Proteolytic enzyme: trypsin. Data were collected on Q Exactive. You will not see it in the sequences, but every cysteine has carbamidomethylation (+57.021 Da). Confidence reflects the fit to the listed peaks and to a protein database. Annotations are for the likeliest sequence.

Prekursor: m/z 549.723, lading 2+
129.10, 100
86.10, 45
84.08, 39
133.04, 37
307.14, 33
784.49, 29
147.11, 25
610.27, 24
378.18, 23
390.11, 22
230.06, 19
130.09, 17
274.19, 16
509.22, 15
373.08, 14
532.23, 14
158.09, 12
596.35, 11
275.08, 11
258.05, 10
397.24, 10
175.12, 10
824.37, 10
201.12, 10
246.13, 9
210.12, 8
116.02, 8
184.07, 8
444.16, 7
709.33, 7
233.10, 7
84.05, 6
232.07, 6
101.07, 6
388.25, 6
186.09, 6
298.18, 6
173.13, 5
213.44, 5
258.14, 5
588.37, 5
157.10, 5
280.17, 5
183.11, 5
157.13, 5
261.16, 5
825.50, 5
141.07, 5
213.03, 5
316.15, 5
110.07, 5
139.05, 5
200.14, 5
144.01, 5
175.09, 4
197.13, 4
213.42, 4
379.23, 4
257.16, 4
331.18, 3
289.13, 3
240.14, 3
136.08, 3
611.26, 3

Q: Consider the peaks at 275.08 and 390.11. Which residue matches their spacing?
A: It works out to 115.03, which fits aspartate (D) (residue mass 115.03).

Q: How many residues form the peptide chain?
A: A total of 9 residues.

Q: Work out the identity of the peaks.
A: 147.11: y1+, 307.14: y2+, 378.18: y3+, 509.22: y4+, 610.27: y5+, 709.33: y6+, 824.37: y7+, 275.08: b2+, 390.11: b3+, 129.10: y1-H2O+, 130.09: y1-NH3+, 289.13: y2-H2O+, 258.05: b2-NH3+, 373.08: b3-NH3+, 133.04: a1+, 316.15: internal-DVT, 84.08: Imm-K-NH3

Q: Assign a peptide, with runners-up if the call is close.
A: CNDVTMACK
Estimated confidence: very strong

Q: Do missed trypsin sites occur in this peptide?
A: None.

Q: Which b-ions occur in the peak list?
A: b2 and b3.

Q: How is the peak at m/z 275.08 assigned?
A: The peak at m/z 275.08 is b2+: the first 2 residues (CN), charge 1+.

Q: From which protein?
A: Uncharacterized protein (DPMN_152533, A0A9D4FJQ2), residues 173 to 181 (shared; other genes: 2).